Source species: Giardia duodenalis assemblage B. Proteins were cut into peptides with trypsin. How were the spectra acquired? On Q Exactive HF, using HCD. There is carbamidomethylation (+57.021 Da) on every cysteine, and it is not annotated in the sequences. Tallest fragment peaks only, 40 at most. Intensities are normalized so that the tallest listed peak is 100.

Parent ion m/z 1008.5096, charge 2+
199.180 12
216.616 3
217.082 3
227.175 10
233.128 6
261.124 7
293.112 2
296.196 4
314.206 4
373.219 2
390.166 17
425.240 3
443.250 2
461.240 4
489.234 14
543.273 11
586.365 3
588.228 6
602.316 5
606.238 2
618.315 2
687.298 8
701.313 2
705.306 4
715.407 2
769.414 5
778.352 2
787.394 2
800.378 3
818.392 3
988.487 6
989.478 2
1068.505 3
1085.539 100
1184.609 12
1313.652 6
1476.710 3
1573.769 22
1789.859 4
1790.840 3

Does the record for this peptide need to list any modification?
Negative.

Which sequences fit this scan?
IISEPYEVPPLCSASPTR
Confidence in the match: firm, 99%

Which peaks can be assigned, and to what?
| m/z | ion |
|---|---|
| 373.219 | y3 +PTR |
| 618.315 | y6 +SAS |
| 778.352 | y7 +C |
| 988.487 | y9 +PL |
| 1085.539 | y10 +P |
| 543.273 | y10++ |
| 1184.609 | y11 +V |
| 1313.652 | y12 +E |
| 1476.710 | y13 +Y |
| 1573.769 | y14 +P |
| 787.394 | y14++ |
| 227.175 | b2 +II |
| 314.206 | b3 +S |
| 443.250 | b4 +E |
| 1068.505 | y10-NH3 |
| 296.196 | b3-H2O |
| 425.240 | b4-H2O |
| 199.180 | a2 |
| 217.082 | internal-SE |
| 233.128 | internal-PY-CO |
| 261.124 | internal-PY |
| 293.112 | internal-YE |
| 390.166 | internal-EPY |
| 489.234 | internal-PYEV |

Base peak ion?
m/z 1085.539 is identified as y10, representing the last 10 residues (PPLCSASPTR), charge 1+.

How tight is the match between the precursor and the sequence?
m/z calculated: 1008.5090. Resulting error: +0.6 ppm.